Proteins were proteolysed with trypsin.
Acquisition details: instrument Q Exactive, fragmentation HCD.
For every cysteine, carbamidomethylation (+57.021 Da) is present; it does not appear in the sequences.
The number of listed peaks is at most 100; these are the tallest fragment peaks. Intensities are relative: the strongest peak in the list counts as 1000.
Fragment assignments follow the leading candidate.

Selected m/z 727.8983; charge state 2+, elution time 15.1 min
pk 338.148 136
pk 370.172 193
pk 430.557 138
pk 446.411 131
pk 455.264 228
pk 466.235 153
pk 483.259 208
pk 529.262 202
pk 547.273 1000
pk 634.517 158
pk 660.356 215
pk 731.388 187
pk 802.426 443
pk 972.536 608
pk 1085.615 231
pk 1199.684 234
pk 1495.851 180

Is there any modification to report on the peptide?
None to report.

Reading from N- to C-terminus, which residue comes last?
The residue is lysine (K).

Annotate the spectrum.
b4 370.172, a5 455.264, b5-17 466.235, b5 483.259, y5-18 529.262, y5 547.273, y6 660.356, y7 731.388, y8 802.426, y10 972.536, y11 1085.615, y12 1199.684

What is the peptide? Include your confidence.
SPANLGLAALPTSDK
Confidence in the match: 99%
Next best: none found

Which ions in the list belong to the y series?
y5, y6, y7, y8, y10, y11 and y12.

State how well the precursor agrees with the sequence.
Calculated m/z: 727.8961; error: +3.0 ppm.